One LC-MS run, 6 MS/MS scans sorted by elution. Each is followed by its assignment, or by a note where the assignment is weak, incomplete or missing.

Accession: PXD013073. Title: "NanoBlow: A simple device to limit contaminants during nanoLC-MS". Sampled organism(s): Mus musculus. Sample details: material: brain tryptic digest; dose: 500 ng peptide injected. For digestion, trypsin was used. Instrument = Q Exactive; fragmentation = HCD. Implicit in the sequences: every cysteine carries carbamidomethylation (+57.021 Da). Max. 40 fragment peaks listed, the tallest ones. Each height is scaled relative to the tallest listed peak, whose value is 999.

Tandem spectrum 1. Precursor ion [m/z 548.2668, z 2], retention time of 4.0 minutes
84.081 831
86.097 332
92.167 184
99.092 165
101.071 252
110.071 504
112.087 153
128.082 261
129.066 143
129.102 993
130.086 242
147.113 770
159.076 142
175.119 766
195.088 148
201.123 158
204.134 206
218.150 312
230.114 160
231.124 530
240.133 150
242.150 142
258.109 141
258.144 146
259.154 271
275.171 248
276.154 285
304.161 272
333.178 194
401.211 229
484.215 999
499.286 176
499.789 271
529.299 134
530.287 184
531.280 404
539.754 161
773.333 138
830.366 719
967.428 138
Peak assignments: 175.119: y1 +R, 304.161: y2 +E, 773.333: y7, 830.366: y8 +G, 967.428: y9 +H, 484.215: y9^2, 530.287: b6-H2O, 539.754: precursor-NH3^2, 84.081: immonium K-NH3, 110.071: immonium H, 112.087: immonium R-NH3
Ranking:
1. KHGGPADEER	highly likely, 90%
Modifications: none; Formula: C44H70N16O17; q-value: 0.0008

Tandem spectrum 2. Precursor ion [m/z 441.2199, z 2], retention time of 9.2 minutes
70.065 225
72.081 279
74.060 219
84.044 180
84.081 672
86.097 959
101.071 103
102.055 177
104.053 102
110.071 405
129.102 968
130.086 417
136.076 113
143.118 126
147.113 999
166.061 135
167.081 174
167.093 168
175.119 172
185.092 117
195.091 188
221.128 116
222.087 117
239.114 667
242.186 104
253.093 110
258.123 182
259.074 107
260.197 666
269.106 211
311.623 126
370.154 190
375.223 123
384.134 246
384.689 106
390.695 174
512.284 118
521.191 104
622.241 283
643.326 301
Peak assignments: 147.113: y1 +K, 260.197: y2 +L, 375.223: y3 +D, 512.284: y4 +H, 643.326: y5 +M, 390.695: y6^2 +H, 239.114: b2 +TH, 370.154: b3 +M, 622.241: b5 +HD, 311.623: b5^2, 129.102: y1-H2O, 130.086: y1-NH3, 242.186: y2-H2O, 74.060: a1, 253.093: HD internal, 269.106: HM internal, 384.134: MHD internal, 521.191: HMHD internal, 84.081: immonium K-NH3, 86.097: immonium L/I, 104.053: immonium M, 110.071: immonium H
Ranking:
1. THMHDLK	almost certain, 99%
Modifications: none; Formula: C37H60N12O11S; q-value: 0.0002

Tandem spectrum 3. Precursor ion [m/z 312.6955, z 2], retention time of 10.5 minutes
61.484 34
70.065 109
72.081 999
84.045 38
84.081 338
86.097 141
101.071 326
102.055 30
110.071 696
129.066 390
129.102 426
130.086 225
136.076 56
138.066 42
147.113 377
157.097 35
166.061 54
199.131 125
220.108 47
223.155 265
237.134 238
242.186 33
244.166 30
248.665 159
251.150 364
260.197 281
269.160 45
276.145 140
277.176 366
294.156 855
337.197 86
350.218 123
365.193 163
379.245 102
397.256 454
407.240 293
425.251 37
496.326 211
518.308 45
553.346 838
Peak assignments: -
Ranking: no peptide assigned

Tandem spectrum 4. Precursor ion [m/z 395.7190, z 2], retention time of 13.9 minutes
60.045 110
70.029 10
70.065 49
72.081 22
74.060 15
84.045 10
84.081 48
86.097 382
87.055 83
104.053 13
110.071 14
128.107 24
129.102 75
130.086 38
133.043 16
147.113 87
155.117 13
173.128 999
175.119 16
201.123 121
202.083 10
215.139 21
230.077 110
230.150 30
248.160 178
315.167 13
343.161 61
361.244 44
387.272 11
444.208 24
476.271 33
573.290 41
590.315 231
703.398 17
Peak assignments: 147.113: y1 +K, 248.160: y2 +T, 361.244: y3 +I, 476.271: y4 +D, 590.315: y5 +N, 703.398: y6 +L, 201.123: b2 +SL, 315.167: b3 +N, 129.102: y1-H2O, 130.086: y1-NH3, 230.150: y2-H2O, 573.290: y5-NH3, 60.045: a1, 173.128: a2, 202.083: ND-CO internal, 215.139: IT internal, 230.077: ND internal, 343.161: LND internal, 444.208: NDIT internal, 74.060: immonium T, 84.081: immonium K-NH3, 86.097: immonium L/I, 87.055: immonium N
Ranking:
1. SLNDITK	almost certain, 99%
Modifications: none; Formula: C33H59N9O13; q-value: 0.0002

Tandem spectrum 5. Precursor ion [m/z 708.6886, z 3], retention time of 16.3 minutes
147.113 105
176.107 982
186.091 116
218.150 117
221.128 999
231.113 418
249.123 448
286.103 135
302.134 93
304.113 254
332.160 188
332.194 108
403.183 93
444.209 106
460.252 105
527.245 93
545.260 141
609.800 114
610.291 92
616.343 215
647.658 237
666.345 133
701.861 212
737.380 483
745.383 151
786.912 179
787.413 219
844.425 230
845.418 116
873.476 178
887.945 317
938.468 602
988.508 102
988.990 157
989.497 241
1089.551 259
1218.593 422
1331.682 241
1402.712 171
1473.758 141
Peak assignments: 147.113: y1 +K, 218.150: y2 +A, 332.194: y3 +N, 460.252: y4 +Q, 616.343: y6 +GV, 745.383: y7 +E, 873.476: y8 +K, 988.508: y9 +D, 1089.551: y10 +T, 1218.593: y11 +E, 609.800: y11^2, 1331.682: y12 +I, 666.345: y12^2, 1402.712: y13 +A, 701.861: y13^2, 1473.758: y14 +A, 737.380: y14^2, 786.912: y15^2 +V, 844.425: y16^2 +D, 887.945: y17^2 +S, 938.468: y18^2 +T, 988.990: y19^2 +T, 249.123: b2 +FT, 231.113: b2-H2O, 332.160: b3-H2O, 221.128: a2, 286.103: TSD-H2O internal, 302.134: SDV internal, 304.113: TSD internal, 403.183: TSDV internal, 787.413: y15^2 iso1, 989.497: y19^2 iso1
Ranking:
1. FTTSDVAAIETDKEGVQNAK	almost certain, 99%
Modifications: none; Formula: C90H146N24O35; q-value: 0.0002

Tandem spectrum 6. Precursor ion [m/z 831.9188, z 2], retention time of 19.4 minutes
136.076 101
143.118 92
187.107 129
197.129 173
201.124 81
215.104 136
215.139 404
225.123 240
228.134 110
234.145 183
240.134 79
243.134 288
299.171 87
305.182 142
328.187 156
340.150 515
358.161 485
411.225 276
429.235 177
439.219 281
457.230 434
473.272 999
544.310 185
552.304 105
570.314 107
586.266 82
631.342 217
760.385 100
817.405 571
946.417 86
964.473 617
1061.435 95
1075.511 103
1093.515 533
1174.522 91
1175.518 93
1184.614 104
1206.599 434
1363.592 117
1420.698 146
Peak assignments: 234.145: y2 +SK, 305.182: y3 +A, 473.272: y5 +PA, 544.310: y6 +A, 631.342: y7 +S, 760.385: y8 +E, 817.405: y9 +G, 964.473: y10 +F, 1093.515: y11 +E, 1206.599: y12 +L, 1420.698: y14 +DV, 243.134: b2 +EI, 358.161: b3 +D, 457.230: b4 +V, 570.314: b5 +L, 1075.511: y11-H2O, 225.123: b2-H2O, 340.150: b3-H2O, 439.219: b4-H2O, 552.304: b5-H2O, 215.139: a2, 429.235: a4, 187.107: DV-CO internal, 215.104: DV internal, 240.134: APA internal, 328.187: IDV internal
Ranking:
1. EIDVLEFGESAPAASK	almost certain, 99%
Modifications: none; Formula: C73H115N17O27; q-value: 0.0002